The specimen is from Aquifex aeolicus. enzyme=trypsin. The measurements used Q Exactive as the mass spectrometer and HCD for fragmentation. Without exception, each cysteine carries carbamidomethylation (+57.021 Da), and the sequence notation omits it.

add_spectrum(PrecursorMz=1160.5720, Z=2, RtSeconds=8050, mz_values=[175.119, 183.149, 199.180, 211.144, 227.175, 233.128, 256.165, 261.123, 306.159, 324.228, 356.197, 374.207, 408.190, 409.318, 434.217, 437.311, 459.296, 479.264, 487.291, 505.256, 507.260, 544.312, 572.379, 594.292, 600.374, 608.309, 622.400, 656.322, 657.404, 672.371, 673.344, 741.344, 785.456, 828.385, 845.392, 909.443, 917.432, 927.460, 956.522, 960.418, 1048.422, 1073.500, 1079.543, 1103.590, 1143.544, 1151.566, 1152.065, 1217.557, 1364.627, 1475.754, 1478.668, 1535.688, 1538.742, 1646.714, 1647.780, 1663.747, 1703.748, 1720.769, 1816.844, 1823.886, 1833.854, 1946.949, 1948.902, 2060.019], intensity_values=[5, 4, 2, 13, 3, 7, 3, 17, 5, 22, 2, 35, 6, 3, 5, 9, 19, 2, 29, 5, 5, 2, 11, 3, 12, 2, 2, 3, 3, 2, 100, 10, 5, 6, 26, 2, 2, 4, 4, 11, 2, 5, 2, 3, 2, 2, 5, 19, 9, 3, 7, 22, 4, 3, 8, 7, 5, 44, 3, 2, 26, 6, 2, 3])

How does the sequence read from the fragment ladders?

A precursor at m/z 1160.5720 with charge 2+ means a neutral mass of 2319.129 Da.

y series from the C-terminal end, starting value H2O + H+ (19.018):
y1 175.119: +156.101 = R
y2 306.159: +131.040 = M
y3 434.217: +128.058 = Q
y4 505.256: +71.039 = A
y6 673.344: +168.088 = possibly A + P
y8 845.392: +172.048 = possibly D + G
y9 960.418: +115.026 = D
y10 1073.500: +113.082 = L/I
y12 1217.557: +144.057 = possibly G + S
y13 1364.627: +147.070 = F
y14 1478.668: +114.041 = N
y15 1535.688: +57.020 = G
y16 1663.747: +128.059 = Q
y17 1720.769: +57.022 = G
y18 1833.854: +113.085 = L/I
y19 1946.949: +113.095 = L/I
y20 2060.019: +113.070 = L/I
What remains between the final y ion and the whole peptide (MH+)? 260.12 = possibly L/I + M(+15.99), or P + Y

The b ladder begins at 1.007 (a proton) and is read from the N-terminus:
b2 261.123: +260.116 = possibly L/I + M(+15.99), or P + Y
b3 374.207: +113.084 = L/I
b4 487.291: +113.084 = L/I
b5 600.374: +113.083 = L/I
b7 785.456: +185.082 = possibly A + N, or G + Q
b9 956.522: +171.066 = possibly G + N
b10 1103.590: +147.068 = F
b ion 1475.754: +372.164 = tentatively W + W

These singly charged ions give only part of the sequence: <gap 260.116>LLLGQGNF<gap 144.057>LD<gap 172.048><gap 168.088>AQMR. Each L may be isoleucine.

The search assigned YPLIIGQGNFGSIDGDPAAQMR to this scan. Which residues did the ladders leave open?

Gap 260.116 -> YP (260.116)
Gap 144.057 -> GS (144.053)
Gap 172.048 -> GD (172.048)
Gap 168.088 -> PA (168.090)
Its calculated mass is 2319.132 Da, and the precursor gives 2319.129.

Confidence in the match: near certain
Fragment annotation: 175.119 [y(1)], 183.149 [int. PL-CO], 199.180 [int. LI-CO], 211.144 [int. PL], 227.175 [int. LI], 233.128 [a(2)], 261.123 [b(2)], 306.159 [y(2)], 324.228 [int. PLI], 356.197 [b(3)-H2O], 374.207 [b(3)], 434.217 [y(3)], 437.311 [int. PLII], 459.296 [a(4)], 487.291 [b(4)], 505.256 [y(4)], 572.379 [a(5)], 600.374 [b(5)], 656.322 [y(6)-NH3], 673.344 [y(6)], 785.456 [b(7)], 845.392 [y(8)], 917.432 [y(18)++], 956.522 [b(9)], 960.418 [y(9)], 1073.500 [y(10)], 1103.590 [b(10)], 1151.566 [prec-H2O++], 1152.065 [prec-NH3++], 1217.557 [y(12)], 1364.627 [y(13)], 1475.754 [b(14)], 1478.668 [y(14)], 1535.688 [y(15)], 1646.714 [y(16)-NH3], 1663.747 [y(16)], 1703.748 [y(17)-NH3], 1720.769 [y(17)], 1833.854 [y(18)], 1946.949 [y(19)], 2060.019 [y(20)]